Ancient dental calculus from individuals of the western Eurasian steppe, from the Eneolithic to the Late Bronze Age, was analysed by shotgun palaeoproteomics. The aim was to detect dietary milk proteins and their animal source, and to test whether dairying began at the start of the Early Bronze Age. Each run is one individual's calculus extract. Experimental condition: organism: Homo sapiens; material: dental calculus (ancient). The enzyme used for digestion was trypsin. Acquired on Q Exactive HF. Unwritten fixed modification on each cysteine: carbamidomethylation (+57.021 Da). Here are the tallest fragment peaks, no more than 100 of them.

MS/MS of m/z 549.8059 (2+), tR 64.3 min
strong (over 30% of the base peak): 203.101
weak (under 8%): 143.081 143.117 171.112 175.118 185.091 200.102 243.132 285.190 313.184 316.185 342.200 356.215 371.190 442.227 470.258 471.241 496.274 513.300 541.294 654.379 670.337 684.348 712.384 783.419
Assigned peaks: 203.101: y2+; 316.185: y3+; 143.081: b2+; 200.102: b3+; 313.184: b4+; 442.227: b5+; 541.294: b6+; 654.379: b7+; 783.419: b8+; 185.091: y2-H2O+; 285.190: a4+; 513.300: a6+; 143.117: int. GI-CO; 171.112: int. GI; 243.132: int. IE; 342.200: int. IEV; 356.215: int. LEI; 371.190: int. AGIE; 471.241: int. EVLE
Proposed sequence: AAGIEVLEIPS (high, 99%)
Formula: C49H83N11O17
Cleavages seen: 8 of 10
Neutral mass: 1097.597 Da